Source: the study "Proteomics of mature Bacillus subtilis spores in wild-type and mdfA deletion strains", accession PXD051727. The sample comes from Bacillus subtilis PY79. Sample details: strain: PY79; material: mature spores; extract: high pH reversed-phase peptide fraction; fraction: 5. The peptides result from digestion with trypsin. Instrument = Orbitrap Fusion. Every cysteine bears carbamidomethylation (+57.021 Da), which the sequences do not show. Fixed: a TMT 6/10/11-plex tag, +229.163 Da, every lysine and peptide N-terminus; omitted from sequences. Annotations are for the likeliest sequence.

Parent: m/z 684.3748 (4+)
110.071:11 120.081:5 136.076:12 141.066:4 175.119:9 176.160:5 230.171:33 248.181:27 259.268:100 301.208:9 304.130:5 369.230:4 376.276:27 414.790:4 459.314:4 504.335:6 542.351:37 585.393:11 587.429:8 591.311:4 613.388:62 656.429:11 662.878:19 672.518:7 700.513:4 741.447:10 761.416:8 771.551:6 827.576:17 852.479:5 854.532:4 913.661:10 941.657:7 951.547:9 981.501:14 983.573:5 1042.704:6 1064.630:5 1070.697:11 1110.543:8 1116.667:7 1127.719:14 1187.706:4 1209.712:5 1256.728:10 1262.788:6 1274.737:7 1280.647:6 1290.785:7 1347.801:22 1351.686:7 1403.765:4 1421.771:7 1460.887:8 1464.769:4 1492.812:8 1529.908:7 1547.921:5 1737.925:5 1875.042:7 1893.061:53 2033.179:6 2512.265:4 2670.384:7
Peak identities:
- imm(Y), 136.08
- tag ion, 230.17
- y1+, 376.28
- y2+, 504.34
- b1+, 587.43
- b6+, 1116.67
- b7+, 1187.71
- b8-H2O+, 1256.73
- b8+, 1274.74
- b9-H2O+, 1403.77
- b9+, 1421.77
- b10+, 1492.81
Sequences that fit:
1) KTDAIEASM[Oxidation]AVSEM[Oxidation]YLQK	90%
Formula: C110[13C]12H203N24[15N]3O38S2
Precursor error: +6.0 ppm
Bond coverage: 8 of 17
Species: Bacillus subtilis
Stretches of unproven order: T2-E6, V11-L16
Likely co-fragmented peptide: KIAGLEGYGLSISER, 3+, precursor 684.40. Ions: y1+ 175.12, y5+ 591.31, b2+ 700.51, y7+ 761.42, b3+ 771.55, b5+ 941.66, y9+ 981.50, b6+ 1070.70, y10+ 1110.54, b7+ 1127.72, y12+ 1280.65, b8+ 1290.79, b9+ 1347.80, y13+ 1351.69, b10+ 1460.89, y14+ 1464.77, b11+ 1547.92